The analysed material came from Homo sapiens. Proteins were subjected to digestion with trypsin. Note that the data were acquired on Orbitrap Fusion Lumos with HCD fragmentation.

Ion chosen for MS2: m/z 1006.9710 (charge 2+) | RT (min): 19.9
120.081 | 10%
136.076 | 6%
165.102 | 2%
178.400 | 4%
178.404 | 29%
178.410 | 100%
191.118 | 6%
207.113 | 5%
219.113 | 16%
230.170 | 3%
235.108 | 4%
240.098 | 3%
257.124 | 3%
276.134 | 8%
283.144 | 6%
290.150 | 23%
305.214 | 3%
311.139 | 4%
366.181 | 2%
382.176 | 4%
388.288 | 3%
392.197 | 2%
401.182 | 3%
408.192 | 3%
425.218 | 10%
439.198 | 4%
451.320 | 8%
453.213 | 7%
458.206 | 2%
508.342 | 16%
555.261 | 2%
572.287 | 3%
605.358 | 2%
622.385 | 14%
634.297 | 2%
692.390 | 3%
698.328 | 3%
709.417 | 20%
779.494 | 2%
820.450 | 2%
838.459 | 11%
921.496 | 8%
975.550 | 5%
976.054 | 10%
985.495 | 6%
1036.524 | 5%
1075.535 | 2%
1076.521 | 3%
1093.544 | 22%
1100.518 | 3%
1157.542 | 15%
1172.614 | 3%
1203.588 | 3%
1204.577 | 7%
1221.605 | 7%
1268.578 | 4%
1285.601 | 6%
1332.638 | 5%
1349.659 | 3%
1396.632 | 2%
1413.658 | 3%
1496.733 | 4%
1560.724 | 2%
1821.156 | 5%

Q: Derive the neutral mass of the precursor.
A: The calculation (m/z − 1.00728) × 2 returns 2011.927 Da.

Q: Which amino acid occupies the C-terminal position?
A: K, lysine.

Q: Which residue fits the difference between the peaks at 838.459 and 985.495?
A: Peak-to-peak difference 147.036; matches methionine (M) with oxidation, residue mass 147.035.

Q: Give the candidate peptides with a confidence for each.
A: FAAYFQQGDM[Oxidation]ESNGK[TMTpro]
Probability correct: 99%
Close rivals: none

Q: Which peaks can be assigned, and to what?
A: y1 (451.320), y2 (508.342), y3 (622.385), y4 (709.417), y5 (838.459), y6 (985.495), y7 (1100.518), y8 (1157.542), y9 (1285.601), y10 (1413.658), y11 (1560.724), b2 (219.113), b3 (290.150), b4 (453.213), y3-17 (605.358), y4-17 (692.390), y5-18 (820.450), y6-64 (921.496), y7-64 (1036.524), y8-64 (1093.544), y9-64 (1221.605), y9-17 (1268.578), y9-18^2 (634.297), y10-64 (1349.659), y10-17 (1396.632), y10-18^2 (698.328), y11-64 (1496.733), a2 (191.118), a4 (425.218), AYF internal (382.176), YFQ internal (439.198), imm F (120.081), imm Y (136.076), whole tag (305.214)

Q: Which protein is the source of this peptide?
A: Glucose-6-phosphate isomerase (GPI, P06744), residues 348 to 362.

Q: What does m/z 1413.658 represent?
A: m/z 1413.658 corresponds to y10, i.e. the last 10 residues (QQGDMESNGK), charge 1+.

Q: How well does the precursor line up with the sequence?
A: That is an error of +0.2 ppm, since the calculated m/z is 1006.9708.